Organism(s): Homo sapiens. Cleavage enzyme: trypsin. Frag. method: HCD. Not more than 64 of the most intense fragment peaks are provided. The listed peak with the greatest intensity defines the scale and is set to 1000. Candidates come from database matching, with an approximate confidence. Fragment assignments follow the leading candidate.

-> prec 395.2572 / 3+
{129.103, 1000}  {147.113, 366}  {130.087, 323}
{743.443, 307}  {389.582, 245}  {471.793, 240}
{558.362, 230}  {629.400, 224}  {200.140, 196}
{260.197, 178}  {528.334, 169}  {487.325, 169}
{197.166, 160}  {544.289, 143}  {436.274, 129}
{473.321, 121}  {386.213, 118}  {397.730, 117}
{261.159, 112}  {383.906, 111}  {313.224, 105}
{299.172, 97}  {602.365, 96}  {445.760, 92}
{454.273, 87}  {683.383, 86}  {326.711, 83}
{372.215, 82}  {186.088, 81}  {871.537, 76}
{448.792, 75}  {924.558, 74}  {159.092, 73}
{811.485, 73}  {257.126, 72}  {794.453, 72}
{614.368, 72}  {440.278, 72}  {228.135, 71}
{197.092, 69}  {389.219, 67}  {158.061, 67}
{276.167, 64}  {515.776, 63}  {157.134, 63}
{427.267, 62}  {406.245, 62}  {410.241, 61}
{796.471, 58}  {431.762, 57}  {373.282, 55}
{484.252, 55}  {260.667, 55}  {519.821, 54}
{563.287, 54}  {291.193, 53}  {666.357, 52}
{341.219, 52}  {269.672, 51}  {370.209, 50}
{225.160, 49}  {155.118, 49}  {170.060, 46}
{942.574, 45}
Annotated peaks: 147.113 [y1 +K] | 260.197 [y2 +I] | 373.282 [y3 +L] | 487.325 [y4 +N] | 558.362 [y5 +A] | 629.400 [y6 +A] | 743.443 [y7 +N] | 871.537 [y8 +K] | 436.274 [y8^2] | 942.574 [y9 +A] | 471.793 [y9^2] | 528.334 [y10^2 +I] | 313.224 [b3 +KIA] | 811.485 [b8] | 406.245 [b8^2] | 924.558 [b9 +L] | 129.103 [y1-18] | 130.087 [y1-17] | 519.821 [y10-17^2] | 225.160 [b2-17] | 269.672 [b5-17^2] | 794.453 [b8-17] | 397.730 [b8-17^2] | 454.273 [b9-17^2] | 389.582 [precursor-17^3] | 186.088 [int(NA)] | 200.140 [int(AK)] | 228.135 [int(NL)] | 257.126 [int(NAA)] | 299.172 [int(ANL)] | 341.219 [int(NLI)] | 370.209 [int(AANL)] | 427.267 [int(IAKN)]
Best hit: KIAKNAANLIK
Confidence: 99%
Runners-up: none found
Precursor mass error: +4.2 ppm
Share of listed intensity explained: 68%
Protein: cGMP-dependent protein kinase 1 (PRKG1, Q13976)
Position in protein: 582-592
Measured neutral mass: 1182.750 Da